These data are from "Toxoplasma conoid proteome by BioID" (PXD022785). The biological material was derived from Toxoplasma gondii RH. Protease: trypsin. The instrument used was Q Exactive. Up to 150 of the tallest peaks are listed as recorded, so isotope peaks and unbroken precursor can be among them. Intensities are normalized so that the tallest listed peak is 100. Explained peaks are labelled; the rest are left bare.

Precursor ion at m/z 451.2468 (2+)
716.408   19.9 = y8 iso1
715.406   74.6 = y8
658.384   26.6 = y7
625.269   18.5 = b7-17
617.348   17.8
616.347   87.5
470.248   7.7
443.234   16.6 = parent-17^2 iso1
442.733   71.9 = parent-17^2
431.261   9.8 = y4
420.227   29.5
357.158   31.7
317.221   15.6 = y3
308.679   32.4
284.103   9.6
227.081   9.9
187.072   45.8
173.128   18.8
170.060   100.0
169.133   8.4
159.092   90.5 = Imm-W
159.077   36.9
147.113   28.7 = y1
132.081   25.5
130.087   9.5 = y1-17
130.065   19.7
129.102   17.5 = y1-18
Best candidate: WGGGINGIK (very likely); else DAVPVC(+57.02)IK (long shot)
Another sequence also explains some of the peaks.
Formula: C41H64N12O11 | Theoretical neutral mass: 900.4818 Da | Mass error: -3.0 ppm | Intensity explained: 45% | Cleavages seen: 5 of 8 | Precursor neutral mass: 900.479 Da